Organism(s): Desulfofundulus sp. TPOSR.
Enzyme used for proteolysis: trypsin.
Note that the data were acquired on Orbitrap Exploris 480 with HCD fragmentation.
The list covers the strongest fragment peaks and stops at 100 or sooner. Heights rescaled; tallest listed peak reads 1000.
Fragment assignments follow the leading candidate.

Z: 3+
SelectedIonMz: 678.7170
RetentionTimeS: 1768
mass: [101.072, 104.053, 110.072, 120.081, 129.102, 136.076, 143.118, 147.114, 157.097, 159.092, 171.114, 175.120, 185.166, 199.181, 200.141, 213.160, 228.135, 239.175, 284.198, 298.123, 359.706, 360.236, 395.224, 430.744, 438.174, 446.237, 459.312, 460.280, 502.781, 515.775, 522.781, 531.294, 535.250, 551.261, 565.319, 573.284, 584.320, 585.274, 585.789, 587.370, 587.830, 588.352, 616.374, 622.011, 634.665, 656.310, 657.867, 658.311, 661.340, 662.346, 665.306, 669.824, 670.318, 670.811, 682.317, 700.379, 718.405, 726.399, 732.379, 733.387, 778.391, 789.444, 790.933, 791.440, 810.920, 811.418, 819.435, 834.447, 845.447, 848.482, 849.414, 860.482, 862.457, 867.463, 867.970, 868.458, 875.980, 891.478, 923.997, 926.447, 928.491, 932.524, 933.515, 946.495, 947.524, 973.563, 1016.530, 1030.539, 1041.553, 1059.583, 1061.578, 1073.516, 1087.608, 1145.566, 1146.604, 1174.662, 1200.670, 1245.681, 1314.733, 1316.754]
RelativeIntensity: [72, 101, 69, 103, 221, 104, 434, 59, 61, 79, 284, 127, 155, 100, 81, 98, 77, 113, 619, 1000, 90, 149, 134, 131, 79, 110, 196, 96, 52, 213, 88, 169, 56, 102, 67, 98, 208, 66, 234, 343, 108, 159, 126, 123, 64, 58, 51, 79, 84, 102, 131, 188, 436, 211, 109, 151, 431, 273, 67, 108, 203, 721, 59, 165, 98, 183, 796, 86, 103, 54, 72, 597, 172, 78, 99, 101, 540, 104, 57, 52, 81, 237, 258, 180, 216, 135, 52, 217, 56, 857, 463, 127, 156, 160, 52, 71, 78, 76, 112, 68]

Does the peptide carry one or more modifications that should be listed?
None.

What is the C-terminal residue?
K, lysine.

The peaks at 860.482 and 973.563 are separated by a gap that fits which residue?
Delta = 113.081; match: leucine or isoleucine (L/I) (residue mass 113.084).

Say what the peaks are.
{"y1 +K": 147.114, "y3 +GR": 360.236, "y4 +V": 459.312, "y5 +Q": 587.370, "y6 +M": 718.405, "y6++": 359.706, "y7 +A": 789.444, "y7++": 395.224, "y8 +A": 860.482, "y8++": 430.744, "y9 +I": 973.563, "y10 +N": 1087.608, "y12 +NI": 1314.733, "y12++": 657.867, "y13++ +H": 726.399, "y14++ +E": 790.933, "y15++ +G": 819.435, "y16++ +I": 875.980, "y16+++": 584.320, "y17++ +L": 932.524, "y17+++": 622.011, "b2 +GL": 171.114, "b3 +L": 284.198, "b8": 834.447, "b9 +I": 947.524, "b10 +N": 1061.578, "b10++": 531.294, "b11 +I": 1174.662, "b11++": 587.830, "b13 +AA": 1316.754, "y1-H2O": 129.102, "y15-NH3++": 810.920, "y16-NH3++": 867.463, "y17-NH3++": 923.997, "b10-NH3++": 522.781, "a2": 143.118, "internal VG": 157.097, "internal NI-CO": 200.141, "internal NI": 228.135, "internal GEHN": 438.174, "imm Q": 101.072, "imm M": 104.053, "imm H": 110.072, "y15-NH3++ 13C": 811.418, "y16-NH3++ 13C": 867.970}

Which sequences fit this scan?
GLLIGEHNINIAAMQVGRK
Assignment confidence: confident